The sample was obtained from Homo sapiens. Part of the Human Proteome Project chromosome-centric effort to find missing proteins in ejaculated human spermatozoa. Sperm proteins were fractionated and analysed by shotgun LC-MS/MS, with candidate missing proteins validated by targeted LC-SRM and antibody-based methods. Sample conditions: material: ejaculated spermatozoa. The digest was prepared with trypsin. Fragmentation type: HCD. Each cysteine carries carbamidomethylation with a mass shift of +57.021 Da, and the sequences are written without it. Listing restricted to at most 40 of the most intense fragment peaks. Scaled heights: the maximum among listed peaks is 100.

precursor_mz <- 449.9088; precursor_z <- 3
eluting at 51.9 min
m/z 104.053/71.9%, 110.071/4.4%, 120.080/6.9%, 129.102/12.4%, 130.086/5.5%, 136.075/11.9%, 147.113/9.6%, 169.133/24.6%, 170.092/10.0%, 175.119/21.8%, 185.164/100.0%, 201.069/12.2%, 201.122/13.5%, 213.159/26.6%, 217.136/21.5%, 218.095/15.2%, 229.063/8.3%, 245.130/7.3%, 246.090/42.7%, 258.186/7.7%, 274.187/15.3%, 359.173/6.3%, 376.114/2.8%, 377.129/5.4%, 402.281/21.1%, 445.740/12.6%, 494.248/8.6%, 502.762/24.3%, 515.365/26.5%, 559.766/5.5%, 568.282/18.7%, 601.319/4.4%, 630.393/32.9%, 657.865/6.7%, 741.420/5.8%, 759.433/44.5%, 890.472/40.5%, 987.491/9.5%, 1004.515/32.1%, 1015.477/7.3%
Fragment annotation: y1 +R = 175.119, y2 +V = 274.187, y3 +K = 402.281, y4 +I = 515.365, y4^2+ = 258.186, y5 +D = 630.393, y6 +E = 759.433, y7 +M = 890.472, y7^2+ = 445.740, y8 +N = 1004.515, y8^2+ = 502.762, y9^2+ +M = 568.282, b2 +VL = 213.159, y6-H2O = 741.420, y8-NH3 = 987.491, y8-NH3^2+ = 494.248, y9-NH3^2+ = 559.766, a2 = 185.164, internal LM-CO = 217.136, internal MN-CO = 218.095, internal LM = 245.130, internal MN = 246.090, internal LMN = 359.173, internal MED = 376.114, internal MNM = 377.129, Imm-M = 104.053
Assignment: VLMNMEDIKVR - 0.99
PTMs: none
Chemical formula: C57H102N16O17S2
Theoretical neutral mass: 1346.7050 Da
Error: -0.3 ppm
Source protein: Cilia- and flagella-associated protein 58 (CFAP58, Q5T655)
Location: 456-466
Organism: Homo sapiens
Measured neutral mass: 1346.705 Da
Order not fixed by the main ion series: V1-L2